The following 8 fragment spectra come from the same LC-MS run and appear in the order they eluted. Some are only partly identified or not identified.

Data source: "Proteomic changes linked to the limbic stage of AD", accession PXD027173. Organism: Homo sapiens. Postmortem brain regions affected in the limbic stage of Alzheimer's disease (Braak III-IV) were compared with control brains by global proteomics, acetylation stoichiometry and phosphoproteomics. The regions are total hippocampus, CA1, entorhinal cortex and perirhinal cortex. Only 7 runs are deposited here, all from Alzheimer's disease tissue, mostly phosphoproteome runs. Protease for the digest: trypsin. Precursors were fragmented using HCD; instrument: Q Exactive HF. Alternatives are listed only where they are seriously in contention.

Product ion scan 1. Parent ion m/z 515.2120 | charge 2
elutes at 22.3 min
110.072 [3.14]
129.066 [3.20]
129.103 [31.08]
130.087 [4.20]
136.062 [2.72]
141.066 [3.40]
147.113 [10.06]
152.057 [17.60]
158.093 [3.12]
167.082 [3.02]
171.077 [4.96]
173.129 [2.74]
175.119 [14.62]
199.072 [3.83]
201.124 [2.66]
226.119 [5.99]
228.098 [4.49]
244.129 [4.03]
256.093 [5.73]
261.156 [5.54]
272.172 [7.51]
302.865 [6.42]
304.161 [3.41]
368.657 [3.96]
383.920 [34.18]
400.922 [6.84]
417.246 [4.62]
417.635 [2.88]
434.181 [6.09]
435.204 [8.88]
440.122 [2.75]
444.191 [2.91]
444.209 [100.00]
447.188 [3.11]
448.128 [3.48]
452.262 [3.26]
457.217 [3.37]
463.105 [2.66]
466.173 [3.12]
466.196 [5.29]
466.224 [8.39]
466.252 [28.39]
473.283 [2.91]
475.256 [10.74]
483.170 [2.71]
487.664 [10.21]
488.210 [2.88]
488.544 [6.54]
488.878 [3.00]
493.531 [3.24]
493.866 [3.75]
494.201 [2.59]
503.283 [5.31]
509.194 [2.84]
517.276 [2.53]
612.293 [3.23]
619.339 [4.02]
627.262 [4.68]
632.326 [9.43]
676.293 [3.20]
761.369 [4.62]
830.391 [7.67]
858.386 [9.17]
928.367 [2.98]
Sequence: TS[Phospho]EEELNK - 85% or T[Phospho]SEEELNK - 5%
The peaks do not settle the modification site.
Theoretical neutral mass: 1028.4063 Da | Matched intensity: 20% | From protein: Vacuolar protein sorting-associated protein 8 homolog (VPS8, Q8N3P4) | Residues: 18-25
Fragment assignments under the best match: 147.113 [y1] | 261.156 [y2] | 503.283 [y4] | 632.326 [y5] | 761.369 [y6] | 928.367 [y7] | 129.103 [y1-H2O] | 130.087 [y1-NH3] | 244.129 [y2-NH3] | 830.391 [y7-H3PO4] | 171.077 [b2-H3PO4] | 466.224 [precursor-H3PO4^2]

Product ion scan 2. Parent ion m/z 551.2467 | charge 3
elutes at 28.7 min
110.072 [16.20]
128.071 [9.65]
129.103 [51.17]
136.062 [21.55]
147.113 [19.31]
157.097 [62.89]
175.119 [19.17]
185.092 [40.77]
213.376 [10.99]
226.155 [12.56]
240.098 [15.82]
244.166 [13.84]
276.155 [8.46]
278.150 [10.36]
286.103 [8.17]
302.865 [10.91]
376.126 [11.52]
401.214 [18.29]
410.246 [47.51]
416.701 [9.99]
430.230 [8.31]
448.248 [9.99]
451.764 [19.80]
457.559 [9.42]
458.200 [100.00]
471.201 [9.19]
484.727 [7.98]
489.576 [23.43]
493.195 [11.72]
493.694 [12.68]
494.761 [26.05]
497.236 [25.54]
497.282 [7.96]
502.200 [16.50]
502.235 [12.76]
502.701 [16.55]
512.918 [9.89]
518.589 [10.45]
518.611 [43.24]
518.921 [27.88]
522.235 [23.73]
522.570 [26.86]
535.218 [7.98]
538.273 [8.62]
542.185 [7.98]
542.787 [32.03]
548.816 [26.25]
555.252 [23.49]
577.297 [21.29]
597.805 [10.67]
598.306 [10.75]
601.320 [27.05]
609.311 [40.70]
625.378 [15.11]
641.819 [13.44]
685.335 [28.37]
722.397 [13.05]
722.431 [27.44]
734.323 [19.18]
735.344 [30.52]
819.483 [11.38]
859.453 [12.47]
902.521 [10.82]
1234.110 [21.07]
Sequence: SPSES[Phospho]PQHIAHPER - 99%
Theoretical neutral mass: 1650.7151 Da | Matched intensity: 32% | From protein: Zinc finger FYVE domain-containing protein 26 (ZFYVE26, Q68DK2) | Residues: 615-628
Fragment assignments: 175.119 [y1] | 401.214 [y3] | 538.273 [y4] | 609.311 [y5] | 722.397 [y6] | 859.453 [y7] | 430.230 [y7^2] | 542.787 [y9^2] | 734.323 [y12^2] | 522.235 [y13^3] | 185.092 [b2] | 577.297 [y10-H3PO4^2] | 641.819 [y11-H3PO4^2] | 685.335 [y12-H3PO4^2] | 157.097 [a2] | 518.589 [precursor-H3PO4^3] | 110.072 [imm. H] | 522.570 [y13^3 isotope]

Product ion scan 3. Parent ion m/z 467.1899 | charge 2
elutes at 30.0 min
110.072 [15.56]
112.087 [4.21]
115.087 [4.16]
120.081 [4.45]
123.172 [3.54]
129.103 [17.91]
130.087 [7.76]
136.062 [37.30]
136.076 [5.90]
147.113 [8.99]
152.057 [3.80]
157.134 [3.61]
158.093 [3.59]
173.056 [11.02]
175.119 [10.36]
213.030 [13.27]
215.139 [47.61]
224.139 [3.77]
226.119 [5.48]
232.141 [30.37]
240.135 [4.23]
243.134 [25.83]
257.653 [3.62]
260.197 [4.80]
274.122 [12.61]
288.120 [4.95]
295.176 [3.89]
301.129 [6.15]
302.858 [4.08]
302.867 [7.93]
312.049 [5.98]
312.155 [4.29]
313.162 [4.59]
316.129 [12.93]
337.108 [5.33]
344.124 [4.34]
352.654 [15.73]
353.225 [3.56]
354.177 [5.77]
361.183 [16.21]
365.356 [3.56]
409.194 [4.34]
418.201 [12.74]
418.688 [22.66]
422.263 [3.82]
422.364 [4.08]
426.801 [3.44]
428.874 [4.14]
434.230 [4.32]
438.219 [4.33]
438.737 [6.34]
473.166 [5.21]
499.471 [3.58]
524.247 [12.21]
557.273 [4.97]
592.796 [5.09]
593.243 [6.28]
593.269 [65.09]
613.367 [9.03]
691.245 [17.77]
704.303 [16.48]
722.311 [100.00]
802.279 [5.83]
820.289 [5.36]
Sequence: IES[Phospho]YEGR - 99%
Theoretical neutral mass: 932.3641 Da | Matched intensity: 50% | From protein: STARD3 N-terminal-like protein (STARD3NL, O95772) | Residues: 37-43
Fragment assignments: 175.119 [y1] | 232.141 [y2] | 361.183 [y3] | 524.247 [y4] | 691.245 [y5] | 820.289 [y6] | 243.134 [b2] | 158.093 [y1-NH3] | 593.269 [y5-H3PO4] | 722.311 [y6-H3PO4] | 802.279 [y6-H2O] | 312.155 [b3-H3PO4] | 215.139 [a2] | 418.201 [precursor-H3PO4^2] | 112.087 [imm. R-NH3] | 136.076 [imm. Y]

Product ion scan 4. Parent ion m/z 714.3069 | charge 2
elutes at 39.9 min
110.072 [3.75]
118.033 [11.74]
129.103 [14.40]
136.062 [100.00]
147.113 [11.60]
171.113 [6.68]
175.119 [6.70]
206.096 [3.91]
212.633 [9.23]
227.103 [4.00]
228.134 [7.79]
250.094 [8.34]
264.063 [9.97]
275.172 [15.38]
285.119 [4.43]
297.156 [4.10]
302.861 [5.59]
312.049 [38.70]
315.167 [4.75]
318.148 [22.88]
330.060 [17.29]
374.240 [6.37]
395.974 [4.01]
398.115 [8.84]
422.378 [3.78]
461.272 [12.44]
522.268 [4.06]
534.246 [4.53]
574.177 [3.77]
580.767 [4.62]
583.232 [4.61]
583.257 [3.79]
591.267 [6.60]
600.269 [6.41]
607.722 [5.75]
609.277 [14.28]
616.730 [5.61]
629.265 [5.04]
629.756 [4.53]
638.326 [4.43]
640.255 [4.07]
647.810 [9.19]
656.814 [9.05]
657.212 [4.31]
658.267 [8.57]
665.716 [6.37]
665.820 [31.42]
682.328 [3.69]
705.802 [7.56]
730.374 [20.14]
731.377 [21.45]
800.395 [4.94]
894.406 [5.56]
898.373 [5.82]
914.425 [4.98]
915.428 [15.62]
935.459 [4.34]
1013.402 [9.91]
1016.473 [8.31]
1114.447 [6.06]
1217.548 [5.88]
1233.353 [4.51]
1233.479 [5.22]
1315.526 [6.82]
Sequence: IGGSTDS[Phospho]PGDSVGAK - 90% or IGGST[Phospho]DSPGDSVGAK - 5%
The peaks do not settle the modification site.
Theoretical neutral mass: 1426.5977 Da | Matched intensity: 18% | From protein: CAP-Gly domain-containing linker protein 3 (CLIP3, Q96DZ5) | Residues: 485-499
Fragment assignments under the best match: 147.113 [y1] | 275.172 [y3] | 374.240 [y4] | 461.272 [y5] | 730.374 [y8] | 171.113 [b2] | 228.134 [b3] | 315.167 [b4] | 129.103 [y1-H2O] | 914.425 [y10-H3PO4] | 297.156 [b4-H2O] | 600.269 [b7-H3PO4]

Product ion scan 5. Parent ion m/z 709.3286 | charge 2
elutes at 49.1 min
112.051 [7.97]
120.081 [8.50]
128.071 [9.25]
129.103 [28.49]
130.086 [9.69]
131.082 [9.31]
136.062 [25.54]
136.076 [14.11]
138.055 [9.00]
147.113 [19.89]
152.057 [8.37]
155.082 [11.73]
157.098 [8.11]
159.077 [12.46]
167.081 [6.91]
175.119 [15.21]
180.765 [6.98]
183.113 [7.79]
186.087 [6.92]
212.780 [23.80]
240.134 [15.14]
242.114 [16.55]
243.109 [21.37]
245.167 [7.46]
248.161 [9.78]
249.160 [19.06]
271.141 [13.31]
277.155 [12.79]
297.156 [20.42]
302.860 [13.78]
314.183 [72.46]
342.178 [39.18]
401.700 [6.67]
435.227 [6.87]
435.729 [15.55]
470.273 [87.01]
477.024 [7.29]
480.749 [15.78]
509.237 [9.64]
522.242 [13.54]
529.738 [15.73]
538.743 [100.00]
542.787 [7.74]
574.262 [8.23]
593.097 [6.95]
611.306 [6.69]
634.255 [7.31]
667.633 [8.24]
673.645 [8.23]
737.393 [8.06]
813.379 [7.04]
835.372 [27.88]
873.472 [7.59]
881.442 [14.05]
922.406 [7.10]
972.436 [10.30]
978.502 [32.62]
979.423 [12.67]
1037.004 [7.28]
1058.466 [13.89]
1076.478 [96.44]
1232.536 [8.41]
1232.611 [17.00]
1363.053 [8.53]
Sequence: GGVGAPGSPST[Phospho]PPTR - 60% or GGVGAPGSPS[Phospho]TPPTR - 35%
The peaks do not settle the modification site.
From protein: Protein phosphatase 1H (PPM1H, Q9ULR3) | Residues: 214-228
Fragment assignments under the best match: 175.119 [y1] | 470.273 [y4] | 835.372 [y7] | 922.406 [y8] | 979.423 [y9] | 1076.478 [y10] | 538.743 [y10^2] | 574.262 [y11^2] | 271.141 [b4] | 342.178 [b5] | 634.255 [y5-NH3] | 737.393 [y7-H3PO4] | 881.442 [y9-H3PO4] | 978.502 [y10-H3PO4] | 1058.466 [y10-H2O] | 529.738 [y10-H2O^2] | 314.183 [a5] | 129.103 [GV-CO internal] | 155.082 [PG internal] | 157.098 [GV internal] | 242.114 [PGS internal]

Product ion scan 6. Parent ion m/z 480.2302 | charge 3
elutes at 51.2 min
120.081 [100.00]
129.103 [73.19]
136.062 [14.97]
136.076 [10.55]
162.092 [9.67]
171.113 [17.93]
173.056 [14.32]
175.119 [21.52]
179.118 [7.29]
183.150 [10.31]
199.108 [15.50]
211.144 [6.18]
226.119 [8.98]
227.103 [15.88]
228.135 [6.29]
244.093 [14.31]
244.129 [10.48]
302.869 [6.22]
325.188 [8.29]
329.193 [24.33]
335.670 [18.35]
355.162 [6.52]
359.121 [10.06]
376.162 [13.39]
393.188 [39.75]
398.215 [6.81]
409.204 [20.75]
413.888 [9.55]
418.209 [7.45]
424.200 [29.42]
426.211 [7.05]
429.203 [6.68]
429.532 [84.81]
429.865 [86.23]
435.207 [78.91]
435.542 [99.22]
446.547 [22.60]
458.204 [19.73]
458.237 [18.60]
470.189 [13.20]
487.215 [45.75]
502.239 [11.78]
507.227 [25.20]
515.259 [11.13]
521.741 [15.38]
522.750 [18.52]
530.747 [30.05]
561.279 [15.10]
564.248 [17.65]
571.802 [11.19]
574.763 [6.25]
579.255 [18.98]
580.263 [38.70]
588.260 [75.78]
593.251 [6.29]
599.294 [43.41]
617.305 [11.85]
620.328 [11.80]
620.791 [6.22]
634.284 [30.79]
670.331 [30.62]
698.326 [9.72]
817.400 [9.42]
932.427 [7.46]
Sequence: TPLNPEKYS[Phospho]PGR - 99%
Theoretical neutral mass: 1437.6653 Da | Matched intensity: 17% | From protein: Isoform 8 of Dystonin (DST, Q03001-13) | Residues: 22-33
Fragment assignments: 175.119 [y1] | 329.193 [y3] | 507.227 [y8^2] | 564.248 [y9^2] | 620.791 [y10^2] | 446.547 [y11^3] | 199.108 [b2] | 398.215 [y4-H3PO4] | 561.279 [y5-H3PO4] | 458.237 [y8-H3PO4^2] | 515.259 [y9-H3PO4^2] | 571.802 [y10-H3PO4^2] | 620.328 [y11-H3PO4^2] | 409.204 [b4-NH3] | 171.113 [a2] | 136.076 [imm. Y]

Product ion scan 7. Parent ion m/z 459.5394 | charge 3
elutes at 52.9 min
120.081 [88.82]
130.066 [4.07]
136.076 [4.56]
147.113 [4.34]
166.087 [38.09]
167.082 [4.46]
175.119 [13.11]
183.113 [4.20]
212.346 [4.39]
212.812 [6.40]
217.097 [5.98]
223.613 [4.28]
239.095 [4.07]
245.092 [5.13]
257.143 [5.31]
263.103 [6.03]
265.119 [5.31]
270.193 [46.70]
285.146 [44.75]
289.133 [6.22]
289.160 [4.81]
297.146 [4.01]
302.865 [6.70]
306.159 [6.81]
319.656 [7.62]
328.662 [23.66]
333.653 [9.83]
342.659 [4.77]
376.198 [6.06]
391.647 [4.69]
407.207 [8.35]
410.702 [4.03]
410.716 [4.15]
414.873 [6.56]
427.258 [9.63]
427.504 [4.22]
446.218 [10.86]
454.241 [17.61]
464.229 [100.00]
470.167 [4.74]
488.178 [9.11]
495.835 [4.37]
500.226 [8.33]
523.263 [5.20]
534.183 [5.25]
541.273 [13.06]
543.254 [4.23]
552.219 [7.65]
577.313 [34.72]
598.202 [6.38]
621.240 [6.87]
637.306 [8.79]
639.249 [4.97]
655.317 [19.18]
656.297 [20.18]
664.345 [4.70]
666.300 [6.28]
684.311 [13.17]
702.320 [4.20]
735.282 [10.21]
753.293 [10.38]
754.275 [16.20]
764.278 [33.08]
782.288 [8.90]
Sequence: EYRS[Phospho]PSLGTMR - 95%
Theoretical neutral mass: 1375.5956 Da | Matched intensity: 28% | From protein: Fructosamine-3-kinase (FN3K, Q9H479) | Residues: 295-305
Fragment assignments: 175.119 [y1] | 306.159 [y2] | 407.207 [y3] | 464.229 [y4] | 577.313 [y5] | 289.160 [y5^2] | 664.345 [y6] | 289.133 [y2-NH3] | 446.218 [y4-H2O] | 223.613 [y4-H2O^2] | 598.202 [b4-H2O] | 702.320 [b6-H3PO4] | 782.288 [b6-H2O] | 391.647 [b6-H2O^2] | 265.119 [a2] | 136.076 [imm. Y]

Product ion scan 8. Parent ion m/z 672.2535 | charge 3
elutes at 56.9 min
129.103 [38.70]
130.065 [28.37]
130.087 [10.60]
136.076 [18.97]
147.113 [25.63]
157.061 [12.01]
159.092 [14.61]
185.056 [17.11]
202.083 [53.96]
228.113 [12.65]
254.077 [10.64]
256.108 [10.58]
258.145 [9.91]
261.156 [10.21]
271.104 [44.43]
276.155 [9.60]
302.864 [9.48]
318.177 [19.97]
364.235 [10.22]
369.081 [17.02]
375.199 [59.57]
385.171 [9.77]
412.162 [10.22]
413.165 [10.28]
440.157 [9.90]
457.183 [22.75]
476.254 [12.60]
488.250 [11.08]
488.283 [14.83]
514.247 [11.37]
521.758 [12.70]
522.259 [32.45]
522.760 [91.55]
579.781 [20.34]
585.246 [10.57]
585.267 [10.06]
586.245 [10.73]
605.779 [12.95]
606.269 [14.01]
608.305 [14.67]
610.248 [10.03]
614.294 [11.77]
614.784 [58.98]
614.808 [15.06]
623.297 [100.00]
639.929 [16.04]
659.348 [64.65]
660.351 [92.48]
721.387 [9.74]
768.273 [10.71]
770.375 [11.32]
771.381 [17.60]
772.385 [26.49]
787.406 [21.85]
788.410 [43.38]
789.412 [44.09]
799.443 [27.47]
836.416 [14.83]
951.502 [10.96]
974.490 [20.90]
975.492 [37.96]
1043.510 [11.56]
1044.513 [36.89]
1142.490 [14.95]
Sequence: LLHEDLDES[Phospho]DDDM[Oxidation]DEK - 90%
Theoretical neutral mass: 2013.7398 Da | Matched intensity: 10% | From protein: Arf-GAP with SH3 domain, ANK repeat and PH domain-containing protein 2 (ASAP2, O43150) | Residues: 693-708
Fragment assignments: 147.113 [y1] | 276.155 [y2] | 768.273 [y6] | 364.235 [b3] | 608.305 [b5] | 721.387 [b6] | 836.416 [b7] | 129.103 [y1-H2O] | 130.087 [y1-NH3] | 258.145 [y2-H2O]